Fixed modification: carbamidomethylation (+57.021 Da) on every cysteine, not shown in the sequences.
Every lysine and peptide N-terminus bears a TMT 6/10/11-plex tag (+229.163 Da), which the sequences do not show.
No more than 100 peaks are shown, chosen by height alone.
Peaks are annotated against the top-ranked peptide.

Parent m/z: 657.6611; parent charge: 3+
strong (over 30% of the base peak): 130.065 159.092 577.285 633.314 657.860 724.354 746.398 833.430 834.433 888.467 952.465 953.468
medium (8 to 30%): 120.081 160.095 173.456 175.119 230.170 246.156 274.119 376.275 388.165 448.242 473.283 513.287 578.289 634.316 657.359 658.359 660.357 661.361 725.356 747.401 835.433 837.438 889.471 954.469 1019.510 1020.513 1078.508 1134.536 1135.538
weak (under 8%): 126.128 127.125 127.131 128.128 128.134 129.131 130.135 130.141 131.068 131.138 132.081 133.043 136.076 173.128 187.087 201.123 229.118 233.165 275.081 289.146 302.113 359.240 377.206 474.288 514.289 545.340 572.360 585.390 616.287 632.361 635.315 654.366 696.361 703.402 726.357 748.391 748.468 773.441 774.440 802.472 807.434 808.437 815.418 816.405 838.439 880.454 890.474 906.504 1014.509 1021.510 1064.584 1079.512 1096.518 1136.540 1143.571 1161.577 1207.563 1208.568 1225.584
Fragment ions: 175.119 y1, 246.156 y2, 359.240 y3, 473.283 y4, 633.314 y5, 746.398 y6, 833.430 y7, 1019.510 y8, 1134.536 y9, 377.206 b1, 448.242 b2, 577.285 b3, 724.354 b4, 837.438 b5, 952.465 b6, 1225.584 b8, 616.287 y5-NH3, 815.418 y7-H2O, 816.405 y7-NH3, 513.287 b3-CH4SO, 660.357 b4-CH4SO, 773.441 b5-CH4SO, 888.467 b6-CH4SO, 1161.577 b8-CH4SO, 1207.563 b8-H2O, 696.361 a4, 173.128 SL-CO internal, 201.123 SL internal, 229.118 LD internal, 274.119 WS internal, 275.081 CN internal, 302.113 DW internal, 388.165 LCN internal, 120.081 imm(F), 133.043 imm(C(cam)), 159.092 imm(W), 230.170 cleaved tag, 126.128 reporter, 127.125 reporter, 127.131 reporter, 128.128 reporter, 128.134 reporter, 129.131 reporter, 130.135 reporter, 130.141 reporter, 131.138 reporter, 160.095 imm(W) isotope, 474.288 y4 isotope, 514.289 b3-CH4SO isotope, 578.289 b3 isotope, 634.316 y5 isotope, 635.315 y5 2nd isotope, 661.361 b4-CH4SO isotope, 725.356 b4 isotope, 726.357 b4 2nd isotope, 747.401 y6 isotope, 774.440 b5-CH4SO isotope, 834.433 y7 isotope, 835.433 y7 2nd isotope, 838.439 b5 isotope, 889.471 b6-CH4SO isotope, 890.474 b6-CH4SO 2nd isotope, 953.468 b6 isotope, 954.469 b6 2nd isotope, 1020.513 y8 isotope, 1021.510 y8 2nd isotope, 1135.538 y9 isotope, 1136.540 y9 2nd isotope, 1208.568 b8-H2O isotope
Assignment: M(ox)AEFLDWSLCNLAR 99%
PTMs: oxidation on M1 | Precursor mass error: +1.1 ppm | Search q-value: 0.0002 | Taxon: Homo sapiens | Stretches of unproven order: none

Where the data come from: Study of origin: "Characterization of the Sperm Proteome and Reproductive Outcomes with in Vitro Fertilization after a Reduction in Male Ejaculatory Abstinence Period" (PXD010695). Species of origin: Homo sapiens. Experimental condition: material: sperm from semen; clinical group: normal. Digestion protease: trypsin. The spectra come from Orbitrap Fusion, and fragmentation was by HCD.